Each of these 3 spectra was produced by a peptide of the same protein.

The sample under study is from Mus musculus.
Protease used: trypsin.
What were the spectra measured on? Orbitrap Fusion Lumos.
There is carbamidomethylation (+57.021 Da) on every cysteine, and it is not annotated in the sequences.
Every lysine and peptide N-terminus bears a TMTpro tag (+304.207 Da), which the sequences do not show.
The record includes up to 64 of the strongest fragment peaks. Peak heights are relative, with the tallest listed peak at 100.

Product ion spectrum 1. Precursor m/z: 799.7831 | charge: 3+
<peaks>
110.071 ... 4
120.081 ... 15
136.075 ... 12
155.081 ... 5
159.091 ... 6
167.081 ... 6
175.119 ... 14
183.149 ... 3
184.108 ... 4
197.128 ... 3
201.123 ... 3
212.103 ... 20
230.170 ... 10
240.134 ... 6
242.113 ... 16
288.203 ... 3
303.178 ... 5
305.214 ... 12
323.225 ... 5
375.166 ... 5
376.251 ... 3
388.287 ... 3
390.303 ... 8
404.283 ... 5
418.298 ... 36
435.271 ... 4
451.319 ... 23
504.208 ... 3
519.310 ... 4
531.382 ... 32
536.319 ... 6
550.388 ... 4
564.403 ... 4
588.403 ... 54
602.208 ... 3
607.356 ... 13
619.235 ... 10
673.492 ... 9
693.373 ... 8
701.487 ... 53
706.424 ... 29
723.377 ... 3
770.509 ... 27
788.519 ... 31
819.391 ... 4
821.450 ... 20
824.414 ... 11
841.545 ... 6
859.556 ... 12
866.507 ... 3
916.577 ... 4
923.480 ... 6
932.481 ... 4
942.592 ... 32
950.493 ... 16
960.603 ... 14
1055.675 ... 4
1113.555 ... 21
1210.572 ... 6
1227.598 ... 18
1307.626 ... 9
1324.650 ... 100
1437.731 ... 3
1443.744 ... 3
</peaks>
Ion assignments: y1 = 175.12 | y2 = 288.20 | y3 = 435.27 | y4 = 536.32 | y5 = 607.36 | y6 = 706.42 | y7 = 821.45 | y8 = 950.49 | y9 = 1113.56 | y10 = 1227.60 | y11 = 1324.65 | y12 = 1437.73 | b1 = 418.30 | b2 = 531.38 | b3 = 588.40 | b4 = 701.49 | b5 = 788.52 | b6 = 859.56 | b7 = 960.60 | y8-H2O = 932.48 | y10-NH3 = 1210.57 | y11-NH3 = 1307.63 | b5-H2O = 770.51 | b6-H2O = 841.55 | b7-H2O = 942.59 | b8-H2O = 1055.68 | a1 = 390.30 | a4 = 673.49 | int. PN-CO = 184.11 | int. LS = 201.12 | int. PN = 212.10 | int. PNY = 375.17 | int. PNYE = 504.21 | int. PNYED = 619.24 | imm. F = 120.08 | imm. Y = 136.08 | intact tag = 305.21
Putative peptide: LIGLSATLPNYEDVATFLR
Assignment confidence: firm, 99%

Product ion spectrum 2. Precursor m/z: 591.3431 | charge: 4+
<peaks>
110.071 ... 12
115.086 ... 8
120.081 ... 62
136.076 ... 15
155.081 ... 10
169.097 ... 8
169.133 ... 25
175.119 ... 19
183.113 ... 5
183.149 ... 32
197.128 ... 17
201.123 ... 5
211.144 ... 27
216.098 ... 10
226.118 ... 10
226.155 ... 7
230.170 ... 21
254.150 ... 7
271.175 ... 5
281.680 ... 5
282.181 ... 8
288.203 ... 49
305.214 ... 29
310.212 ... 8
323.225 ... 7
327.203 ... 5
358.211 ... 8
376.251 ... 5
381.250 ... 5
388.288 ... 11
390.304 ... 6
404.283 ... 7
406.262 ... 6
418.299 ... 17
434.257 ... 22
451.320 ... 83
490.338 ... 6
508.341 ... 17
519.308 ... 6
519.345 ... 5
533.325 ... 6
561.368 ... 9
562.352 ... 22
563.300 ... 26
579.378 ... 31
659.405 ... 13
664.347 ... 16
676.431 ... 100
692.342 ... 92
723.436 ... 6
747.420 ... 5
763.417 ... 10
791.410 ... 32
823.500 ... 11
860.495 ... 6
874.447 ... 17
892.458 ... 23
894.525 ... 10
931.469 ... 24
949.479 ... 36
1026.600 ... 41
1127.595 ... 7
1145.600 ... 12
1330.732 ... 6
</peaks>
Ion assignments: y1 = 451.32 | y2 = 579.38 | y3 = 676.43 | y4 = 823.50 | b1 = 434.26 | b2 = 563.30 | b3 = 692.34 | b4 = 791.41 | b5 = 892.46 | b6 = 949.48 | b8 = 1145.60 | y2-H2O = 561.37 | y2-NH3 = 562.35 | y2-NH3++ = 281.68 | y3-NH3 = 659.41 | b5-H2O = 874.45 | b6-H2O = 931.47 | b8-H2O = 1127.60 | a1 = 406.26 | a3 = 664.35 | a4 = 763.42 | int. GP = 155.08 | int. AP = 169.10 | int. PV-CO = 169.13 | int. VT-H2O = 183.11 | int. PL-CO = 183.15 | int. PV = 197.13 | int. VT = 201.12 | int. PL = 211.14 | int. PQ = 226.12 | int. GPV = 254.15 | int. IAP = 282.18 | int. PVI = 310.21 | int. PLF = 358.21 | int. PVIA = 381.25 | imm. F = 120.08 | intact tag = 305.21
Putative peptide: EEEVTGPVIAPLFPQK
Assignment confidence: firm, 99%

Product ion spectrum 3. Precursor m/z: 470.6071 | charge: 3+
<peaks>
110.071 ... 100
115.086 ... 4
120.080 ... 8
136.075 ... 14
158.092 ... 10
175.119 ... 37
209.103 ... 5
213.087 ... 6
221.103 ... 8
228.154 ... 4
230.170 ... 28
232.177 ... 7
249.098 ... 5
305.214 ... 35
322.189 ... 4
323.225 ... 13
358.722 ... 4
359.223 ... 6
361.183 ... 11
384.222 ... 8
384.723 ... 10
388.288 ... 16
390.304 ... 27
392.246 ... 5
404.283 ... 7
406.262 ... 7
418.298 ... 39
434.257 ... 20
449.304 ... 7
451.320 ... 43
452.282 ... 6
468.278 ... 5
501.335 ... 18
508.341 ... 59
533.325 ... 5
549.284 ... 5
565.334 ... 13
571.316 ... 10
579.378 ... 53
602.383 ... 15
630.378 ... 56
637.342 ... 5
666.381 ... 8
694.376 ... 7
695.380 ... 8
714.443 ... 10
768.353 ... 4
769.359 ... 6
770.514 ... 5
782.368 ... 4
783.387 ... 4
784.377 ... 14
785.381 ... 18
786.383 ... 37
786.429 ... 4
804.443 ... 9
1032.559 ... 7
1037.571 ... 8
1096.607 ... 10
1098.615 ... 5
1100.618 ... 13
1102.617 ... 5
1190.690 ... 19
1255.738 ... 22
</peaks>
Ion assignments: y1 = 451.32 | y2 = 508.34 | y3 = 579.38 | y4++ = 358.72 | b1 = 418.30 | b2 = 565.33 | b3 = 694.38 | b2-CH4SO = 501.34 | b3-CH4SO = 630.38 | a1 = 390.30 | a3 = 666.38 | imm. H = 110.07 | intact tag = 305.21
Putative peptide: IM[Oxidation]EHAGK
Assignment confidence: firm, 99%

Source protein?
U5 small nuclear ribonucleoprotein 200 kDa helicase (Snrnp200, Q6P4T2).